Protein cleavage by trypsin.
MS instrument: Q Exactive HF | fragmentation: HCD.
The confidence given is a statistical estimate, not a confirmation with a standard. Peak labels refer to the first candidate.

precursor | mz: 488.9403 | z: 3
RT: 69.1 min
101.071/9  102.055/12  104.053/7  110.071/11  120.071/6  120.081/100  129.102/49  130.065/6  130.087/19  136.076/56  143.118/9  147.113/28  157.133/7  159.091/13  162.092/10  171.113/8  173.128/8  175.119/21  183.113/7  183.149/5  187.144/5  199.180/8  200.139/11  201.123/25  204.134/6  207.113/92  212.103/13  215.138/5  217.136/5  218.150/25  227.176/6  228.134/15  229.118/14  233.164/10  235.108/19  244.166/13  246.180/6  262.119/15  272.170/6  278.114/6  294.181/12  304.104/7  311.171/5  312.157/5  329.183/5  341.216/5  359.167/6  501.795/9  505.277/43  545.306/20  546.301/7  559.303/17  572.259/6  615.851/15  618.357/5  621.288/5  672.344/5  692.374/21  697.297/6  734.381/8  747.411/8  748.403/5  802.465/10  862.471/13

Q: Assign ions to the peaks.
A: 102.055 [Imm-E]; 120.081 [Imm-F]; 129.102 [y1-H2O]; 130.087 [y1-NH3]; 136.076 [Imm-Y]; 147.113 [y1]; 200.139 [a2]; 228.134 [b2]; 294.181 [y2]; 311.171 [NIT-H2O internal]; 329.183 [NIT internal]; 341.216 [b3]; 505.277 [y4]; 618.357 [y5]

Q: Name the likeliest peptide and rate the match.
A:
1. LNITYELLPNFK 99%